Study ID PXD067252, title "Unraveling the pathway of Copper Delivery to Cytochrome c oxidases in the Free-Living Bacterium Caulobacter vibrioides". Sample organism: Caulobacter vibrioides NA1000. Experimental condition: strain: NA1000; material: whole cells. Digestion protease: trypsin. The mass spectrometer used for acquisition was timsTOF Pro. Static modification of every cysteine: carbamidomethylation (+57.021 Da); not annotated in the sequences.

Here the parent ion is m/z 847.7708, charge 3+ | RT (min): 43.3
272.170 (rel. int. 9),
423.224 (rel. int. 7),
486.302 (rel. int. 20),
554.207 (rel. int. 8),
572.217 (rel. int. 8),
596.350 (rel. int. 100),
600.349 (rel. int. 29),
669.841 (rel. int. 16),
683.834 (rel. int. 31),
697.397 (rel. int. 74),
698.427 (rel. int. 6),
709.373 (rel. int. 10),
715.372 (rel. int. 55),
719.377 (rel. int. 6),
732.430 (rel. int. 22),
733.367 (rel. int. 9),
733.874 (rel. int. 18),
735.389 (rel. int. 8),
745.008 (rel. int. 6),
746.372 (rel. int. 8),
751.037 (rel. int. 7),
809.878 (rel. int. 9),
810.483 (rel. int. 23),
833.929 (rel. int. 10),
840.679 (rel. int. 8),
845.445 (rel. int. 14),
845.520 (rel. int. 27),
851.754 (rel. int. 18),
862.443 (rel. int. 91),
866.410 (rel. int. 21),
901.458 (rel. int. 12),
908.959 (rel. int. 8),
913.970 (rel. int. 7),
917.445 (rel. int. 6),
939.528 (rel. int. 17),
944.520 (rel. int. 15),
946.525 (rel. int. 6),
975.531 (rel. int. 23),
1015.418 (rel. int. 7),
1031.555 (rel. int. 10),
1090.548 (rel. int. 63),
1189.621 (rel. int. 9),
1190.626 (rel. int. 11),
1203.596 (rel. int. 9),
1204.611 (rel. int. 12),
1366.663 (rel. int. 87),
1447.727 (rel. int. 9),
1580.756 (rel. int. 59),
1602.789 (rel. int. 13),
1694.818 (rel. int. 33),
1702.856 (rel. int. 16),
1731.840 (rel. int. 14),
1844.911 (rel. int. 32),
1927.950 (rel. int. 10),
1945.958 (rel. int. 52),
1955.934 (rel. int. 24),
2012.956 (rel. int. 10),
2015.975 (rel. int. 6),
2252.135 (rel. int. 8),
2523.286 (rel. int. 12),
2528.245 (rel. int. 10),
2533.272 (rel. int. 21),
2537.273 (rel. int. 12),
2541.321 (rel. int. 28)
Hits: {"LKLTFELPDEETADELTPNLPR": "very likely, 90%"}
Mods: none | Formula: C113H181N27O39 | Mass error: -4.1 ppm | Matched intensity: 36% | Protein match: Flagellar FliL protein (fliL, B8GXB6) | Species: Caulobacter vibrioides | Order not fixed by the main ion series: L1-E6, P8-D14, P18-L20, P21-R22
Assignments:
y5: 596.350
y6: 697.397
b17: 1945.958
b16: 1844.911
prec: 2541.321
b7: 845.520
y7: 810.483
b6: 732.430
b15²⁺: 866.410
y8: 939.528
y12-NH3²⁺: 669.841
b15: 1731.840
b14: 1602.789
b17-H2O: 1927.950
y2: 272.170
b20-H2O: 2252.135
internal-PDEET: 572.217
b13-H2O²⁺: 735.389